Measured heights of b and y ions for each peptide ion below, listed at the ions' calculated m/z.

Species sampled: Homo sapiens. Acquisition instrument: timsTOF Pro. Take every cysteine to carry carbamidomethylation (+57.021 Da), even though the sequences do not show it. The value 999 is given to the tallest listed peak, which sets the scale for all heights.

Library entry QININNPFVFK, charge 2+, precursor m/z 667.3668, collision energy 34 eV
637.371 : 999 y_5+
1092.584 : 846 y_9+
865.457 : 711 y_7+
751.414 : 639 y_6+
393.250 : 423 y_3+
242.150 : 351 b_2+
294.181 : 333 y_2+
469.277 : 333 b_4+
540.318 : 261 y_4+
978.541 : 225 y_8+
697.363 : 207 b_6+
941.484 : 198 b_8+

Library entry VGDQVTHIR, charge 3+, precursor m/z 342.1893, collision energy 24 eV
526.310 : 999 y_4+
625.378 : 883 y_5+
753.437 : 862 y_6+
400.183 : 620 b_4+
425.262 : 610 y_3+
288.203 : 252 y_2+

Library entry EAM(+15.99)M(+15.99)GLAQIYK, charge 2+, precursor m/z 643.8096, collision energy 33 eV
552.179 : 999 b_5+
736.300 : 764 b_7+
495.158 : 605 b_4+
423.260 : 568 y_3+
665.263 : 538 b_6+
792.461 : 530 y_7+
735.440 : 477 y_6+
348.122 : 469 b_3+
622.356 : 431 y_5+
310.176 : 356 y_2+
551.319 : 272 y_4+
939.497 : 182 y_8+

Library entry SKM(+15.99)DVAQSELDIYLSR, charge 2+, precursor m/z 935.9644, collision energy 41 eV
577.265 : 999 b_5+
651.382 : 982 y_5+
363.170 : 594 b_3+
375.235 : 586 y_3+
538.298 : 560 y_4+
992.435 : 491 b_9+
648.302 : 474 b_6+
1095.568 : 474 y_9+
776.361 : 431 b_7+
1294.664 : 422 y_11+
478.197 : 413 b_4+
879.493 : 388 y_7+
1105.519 : 388 b_10+
766.409 : 344 y_6+
1508.759 : 276 y_13+
1333.630 : 250 b_12+
1223.627 : 241 y_10+
863.393 : 215 b_8+
262.151 : 103 y_2+
1008.536 : 86 y_8+
1220.546 : 86 b_11+
1655.795 : 86 y_14+

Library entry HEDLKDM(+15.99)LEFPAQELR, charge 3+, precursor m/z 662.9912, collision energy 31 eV
713.394 : 999 y_6+
860.462 : 252 y_7+
430.735 : 233 y_7++
637.790 : 223 b_10++
616.341 : 197 y_5+
357.201 : 156 y_6++
495.220 : 142 b_4+
564.255 : 140 b_9++
288.203 : 133 y_2+
545.304 : 130 y_4+
850.385 : 120 b_14++
369.674 : 116 b_6++
382.136 : 107 b_3+
989.505 : 106 y_8+
443.192 : 105 b_7++
499.734 : 102 b_8++
860.932 : 93 y_14++
738.342 : 72 b_6+
623.315 : 66 b_5+
417.246 : 59 y_3+
721.835 : 59 b_12++
803.419 : 53 y_13++
686.316 : 47 b_11++
925.454 : 46 y_15++
1274.572 : 43 b_10+
785.864 : 38 b_13++
1127.504 : 38 b_9+
1249.625 : 37 y_10+
1364.651 : 37 y_11+
998.461 : 36 b_8+
906.927 : 33 b_15++
1102.589 : 32 y_9+
267.109 : 29 b_2+
625.316 : 21 y_10++
885.377 : 8 b_7+

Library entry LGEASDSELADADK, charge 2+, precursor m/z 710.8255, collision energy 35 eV
632.325 : 999 y_6+
1050.459 : 757 y_10+
300.155 : 722 b_3+
519.241 : 719 y_5+
1121.496 : 682 y_11+
448.204 : 629 y_4+
848.400 : 519 y_8+
371.193 : 408 b_4+
761.368 : 381 y_7+
963.427 : 352 y_9+
333.177 : 277 y_3+
789.326 : 210 b_8+
262.140 : 205 y_2+
1088.474 : 173 b_11+
973.447 : 157 b_10+
902.410 : 155 b_9+
660.284 : 149 b_7+
573.251 : 139 b_6+
1307.560 : 136 y_13+
458.225 : 115 b_5+
1159.511 : 67 b_12+
1250.538 : 56 y_12+

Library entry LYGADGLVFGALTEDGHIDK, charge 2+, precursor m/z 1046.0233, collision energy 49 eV
914.421 : 999 y_8+
262.140 : 814 y_2+
577.262 : 740 b_6+
1027.505 : 684 y_9+
405.213 : 675 b_4+
936.483 : 647 b_9+
789.414 : 638 b_8+
690.346 : 629 b_7+
520.240 : 620 b_5+
569.304 : 611 y_5+
684.331 : 611 y_6+
277.155 : 555 b_2+
1155.564 : 490 y_11+
375.224 : 472 y_3+
334.176 : 444 b_3+
1571.806 : 407 y_15+
1098.543 : 370 y_10+
1686.833 : 351 y_16+
1522.742 : 324 b_15+
993.504 : 314 b_10+
813.374 : 259 y_7+
1401.701 : 259 y_13+
1407.715 : 250 b_14+
1302.632 : 240 y_12+
512.283 : 194 y_4+
1064.541 : 194 b_11+

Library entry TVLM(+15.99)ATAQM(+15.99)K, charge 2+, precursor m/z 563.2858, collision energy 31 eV
594.292 : 999 y_5+
461.243 : 972 b_4+
665.329 : 794 y_6+
493.244 : 698 y_4+
314.207 : 506 b_3+
294.148 : 383 y_2+
925.448 : 329 y_8+
812.364 : 150 y_7+
1024.517 : 150 y_9+

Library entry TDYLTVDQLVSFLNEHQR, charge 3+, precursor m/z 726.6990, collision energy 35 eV
792.910 : 999 y_13++
899.976 : 529 y_15++
380.145 : 524 b_3+
569.279 : 470 y_4+
515.757 : 410 y_8++
843.434 : 405 y_14++
685.862 : 400 y_11++
493.229 : 330 b_4+
1129.575 : 319 y_9+
683.322 : 313 y_5+
1030.506 : 308 y_8+
217.082 : 302 b_2+
303.178 : 281 y_2+
943.474 : 281 y_7+
743.376 : 259 y_12++
796.406 : 259 y_6+
936.431 : 248 b_8+
565.291 : 243 y_9++
1049.515 : 200 b_9+
981.508 : 178 y_16++
594.277 : 167 b_5+
1242.659 : 157 y_10+

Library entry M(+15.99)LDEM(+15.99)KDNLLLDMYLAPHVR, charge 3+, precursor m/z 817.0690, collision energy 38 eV
579.336 : 999 y_5+
508.299 : 880 y_4+
692.420 : 691 y_6+
561.744 : 674 b_9++
732.341 : 633 b_12++
797.862 : 478 b_13++
261.127 : 440 b_2+
346.714 : 400 y_6++
855.484 : 390 y_7+
493.766 : 376 y_8++
411.246 : 311 y_3+
835.440 : 271 y_14++
428.245 : 268 y_7++
607.821 : 261 y_10++
618.286 : 250 b_10++
274.187 : 247 y_2+
935.935 : 247 b_15++
290.172 : 244 y_5++
674.828 : 237 b_11++
1101.551 : 237 y_9+
1009.396 : 230 b_8+
505.202 : 224 b_8++
505.196 : 217 b_4+
551.279 : 213 y_9++
1138.044 : 210 b_19++
1214.635 : 200 y_10+
1235.565 : 183 b_10+
899.488 : 173 y_15++
986.524 : 173 y_8+
376.154 : 166 b_3+
652.232 : 166 b_5+
973.005 : 166 y_16++
879.393 : 159 b_14++
1037.527 : 156 y_17++
1463.676 : 115 b_12+
664.363 : 91 y_11++
1348.649 : 88 b_11+
1088.510 : 81 b_18++
1122.481 : 78 b_9+
780.327 : 44 b_6+
720.905 : 34 y_12++
1095.040 : 34 y_18++

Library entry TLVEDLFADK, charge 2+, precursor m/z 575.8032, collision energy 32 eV
936.467 : 999 y_8+
593.329 : 968 y_5+
480.245 : 930 y_4+
837.399 : 891 y_7+
708.356 : 692 y_6+
262.140 : 569 y_2+
215.139 : 553 b_2+
1049.551 : 546 y_9+
558.277 : 530 b_5+
333.177 : 438 y_3+
314.207 : 154 b_3+

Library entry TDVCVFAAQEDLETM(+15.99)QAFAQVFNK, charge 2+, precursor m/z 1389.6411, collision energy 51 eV
507.293 : 999 y_4+
408.224 : 948 y_3+
635.351 : 860 y_5+
853.457 : 809 y_7+
722.318 : 632 b_6+
864.392 : 493 b_8+
575.249 : 480 b_5+
1349.604 : 468 b_12+
316.150 : 392 b_3+
1121.493 : 379 b_10+
476.181 : 329 b_4+
793.355 : 291 b_7+
1478.647 : 266 b_13+
706.388 : 215 y_6+
1236.520 : 126 b_11+

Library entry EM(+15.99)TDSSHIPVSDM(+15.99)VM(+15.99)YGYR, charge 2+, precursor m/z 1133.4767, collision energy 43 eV
705.302 : 999 y_5+
580.192 : 967 b_5+
804.283 : 856 b_7+
1349.586 : 761 y_11+
1113.488 : 491 b_10+
558.267 : 349 y_4+
917.367 : 349 b_8+
1462.671 : 159 y_12+